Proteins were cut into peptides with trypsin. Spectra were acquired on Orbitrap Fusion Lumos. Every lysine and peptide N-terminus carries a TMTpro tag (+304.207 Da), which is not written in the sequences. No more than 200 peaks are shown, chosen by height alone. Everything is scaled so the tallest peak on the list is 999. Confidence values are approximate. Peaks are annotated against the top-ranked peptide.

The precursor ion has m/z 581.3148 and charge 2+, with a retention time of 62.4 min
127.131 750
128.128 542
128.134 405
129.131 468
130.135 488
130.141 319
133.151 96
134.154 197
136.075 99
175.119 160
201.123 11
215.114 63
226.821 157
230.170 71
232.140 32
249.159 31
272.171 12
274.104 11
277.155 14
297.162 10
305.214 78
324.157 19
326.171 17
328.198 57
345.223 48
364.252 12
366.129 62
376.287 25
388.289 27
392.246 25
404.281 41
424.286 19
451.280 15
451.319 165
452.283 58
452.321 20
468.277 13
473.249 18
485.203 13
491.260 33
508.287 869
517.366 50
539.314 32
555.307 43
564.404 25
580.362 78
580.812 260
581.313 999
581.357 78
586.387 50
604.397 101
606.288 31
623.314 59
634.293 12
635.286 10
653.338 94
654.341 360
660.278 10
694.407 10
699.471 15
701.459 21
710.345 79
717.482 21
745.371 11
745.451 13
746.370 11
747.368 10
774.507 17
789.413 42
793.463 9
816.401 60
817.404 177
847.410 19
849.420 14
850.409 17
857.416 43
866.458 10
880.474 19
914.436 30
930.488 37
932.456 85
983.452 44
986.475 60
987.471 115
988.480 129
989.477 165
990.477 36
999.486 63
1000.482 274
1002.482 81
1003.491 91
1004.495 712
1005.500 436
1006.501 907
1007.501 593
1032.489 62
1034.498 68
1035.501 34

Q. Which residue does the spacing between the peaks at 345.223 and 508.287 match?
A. Subtraction gives 163.064, which matches the residue mass of tyrosine (Y) (163.063).

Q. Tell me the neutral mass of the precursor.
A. 1160.615 Da, from (m/z − 1.00728) × 2.

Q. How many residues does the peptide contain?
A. Residue count: 7.

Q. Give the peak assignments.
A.
y1 +R	175.119
y2 +G	232.140
y3 +L	345.223
y4 +Y	508.287
y5 +D	623.314
y6 +S	710.345
b1 +F	452.283
b2 +S	539.314
b3 +D	654.341
b4 +Y	817.404
b5 +L	930.488
y2-NH3	215.114
y3-NH3	328.198
y4-NH3	491.260
y5-NH3	606.288
a1	424.286
a4	789.413
precursor²⁺	581.313
SDY internal	366.129
imm. Y	136.075
intact tag	305.214
reporter ion	127.131
reporter ion	128.128
reporter ion	128.134
reporter ion	129.131
reporter ion	130.135
reporter ion	130.141
reporter ion	133.151
reporter ion	134.154

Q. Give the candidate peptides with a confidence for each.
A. FSDYLGR (secure, 99%)
Likely co-fragmented peptide: VISIGTGDNEK, charge 3, m/z 581.00; its peaks: y1 451.319, b2 517.366, y2 580.362, b3 604.397, y3 694.407, b4 717.482, b5 774.507, y5 866.458